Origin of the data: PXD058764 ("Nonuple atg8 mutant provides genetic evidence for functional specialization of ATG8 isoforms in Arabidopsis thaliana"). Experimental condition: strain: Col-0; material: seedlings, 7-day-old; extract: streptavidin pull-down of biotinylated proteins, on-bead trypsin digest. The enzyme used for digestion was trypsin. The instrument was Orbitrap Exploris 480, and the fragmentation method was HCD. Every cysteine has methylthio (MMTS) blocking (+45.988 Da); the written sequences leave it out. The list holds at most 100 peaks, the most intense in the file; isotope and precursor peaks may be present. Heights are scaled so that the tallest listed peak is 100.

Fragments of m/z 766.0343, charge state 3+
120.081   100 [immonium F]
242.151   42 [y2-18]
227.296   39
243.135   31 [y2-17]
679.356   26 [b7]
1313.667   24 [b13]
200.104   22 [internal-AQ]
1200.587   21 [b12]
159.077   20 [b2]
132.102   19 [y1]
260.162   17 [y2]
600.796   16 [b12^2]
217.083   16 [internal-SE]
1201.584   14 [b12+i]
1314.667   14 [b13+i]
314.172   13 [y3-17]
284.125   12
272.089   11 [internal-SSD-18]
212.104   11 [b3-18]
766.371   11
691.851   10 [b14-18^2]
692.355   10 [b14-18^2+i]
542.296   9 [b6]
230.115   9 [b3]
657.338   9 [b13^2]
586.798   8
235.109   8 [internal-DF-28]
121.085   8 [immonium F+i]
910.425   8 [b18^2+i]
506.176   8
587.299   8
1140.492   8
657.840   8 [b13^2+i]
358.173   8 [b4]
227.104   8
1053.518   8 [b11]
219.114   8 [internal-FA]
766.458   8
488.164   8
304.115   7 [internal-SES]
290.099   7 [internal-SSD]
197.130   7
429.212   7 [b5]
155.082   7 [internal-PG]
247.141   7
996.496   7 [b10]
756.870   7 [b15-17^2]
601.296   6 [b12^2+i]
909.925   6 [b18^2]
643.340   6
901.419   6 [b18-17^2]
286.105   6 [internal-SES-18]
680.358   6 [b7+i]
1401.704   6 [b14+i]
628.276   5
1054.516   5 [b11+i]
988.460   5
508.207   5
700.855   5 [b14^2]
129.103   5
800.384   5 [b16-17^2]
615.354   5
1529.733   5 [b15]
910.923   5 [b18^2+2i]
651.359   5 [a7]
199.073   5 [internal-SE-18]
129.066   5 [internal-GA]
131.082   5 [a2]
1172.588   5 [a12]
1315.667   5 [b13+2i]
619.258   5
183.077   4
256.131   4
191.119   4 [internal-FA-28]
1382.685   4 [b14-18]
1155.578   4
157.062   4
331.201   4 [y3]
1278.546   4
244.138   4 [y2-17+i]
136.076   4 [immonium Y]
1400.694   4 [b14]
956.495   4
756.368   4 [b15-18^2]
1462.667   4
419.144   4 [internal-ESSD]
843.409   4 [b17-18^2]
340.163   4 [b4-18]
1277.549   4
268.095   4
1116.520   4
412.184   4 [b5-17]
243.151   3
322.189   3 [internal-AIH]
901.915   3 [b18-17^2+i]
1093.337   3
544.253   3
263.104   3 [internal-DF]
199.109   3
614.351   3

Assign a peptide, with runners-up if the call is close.
* TGAQAIHPGYGFLSESSDFAQL | 99%

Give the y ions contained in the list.
y1, y2 and y3.

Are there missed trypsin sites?
It has none.

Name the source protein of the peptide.
Methylcrotonoyl-CoA carboxylase subunit alpha, mitochondrial (MCCA, Q42523), residues 109 to 130; number of other genes with the same peptide: 2.

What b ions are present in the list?
b2, b3, b4, b5, b6, b7, b10, b11, b12, b13, b14, b15 and b18.